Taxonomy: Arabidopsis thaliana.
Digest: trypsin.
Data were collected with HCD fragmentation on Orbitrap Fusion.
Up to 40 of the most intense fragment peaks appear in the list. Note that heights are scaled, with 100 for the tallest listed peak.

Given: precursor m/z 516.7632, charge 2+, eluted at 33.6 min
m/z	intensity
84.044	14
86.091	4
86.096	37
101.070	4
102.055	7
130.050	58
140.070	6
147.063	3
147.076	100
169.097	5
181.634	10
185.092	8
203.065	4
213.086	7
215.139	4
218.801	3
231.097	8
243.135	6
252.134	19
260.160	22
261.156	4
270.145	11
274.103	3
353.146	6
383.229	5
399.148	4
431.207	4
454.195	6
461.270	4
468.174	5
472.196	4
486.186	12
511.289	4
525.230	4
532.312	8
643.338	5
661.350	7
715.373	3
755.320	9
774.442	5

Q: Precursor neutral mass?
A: The neutral mass is 1031.512 Da, from (m/z − 1.00728) × 2.

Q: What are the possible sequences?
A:
* EELEASLNK - 0.99

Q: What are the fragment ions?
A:
- y2+ +NK, 261.16
- y4+ +SL, 461.27
- y5+ +A, 532.31
- y6+ +E, 661.35
- y7+ +L, 774.44
- y6-H2O+, 643.34
- a1+, 102.06
- a2+, 231.10
- immonium E-H2O, 84.04
- immonium L/I, 86.10

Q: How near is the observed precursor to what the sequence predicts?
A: The calculated m/z is 516.7640, so the error is -1.6 ppm.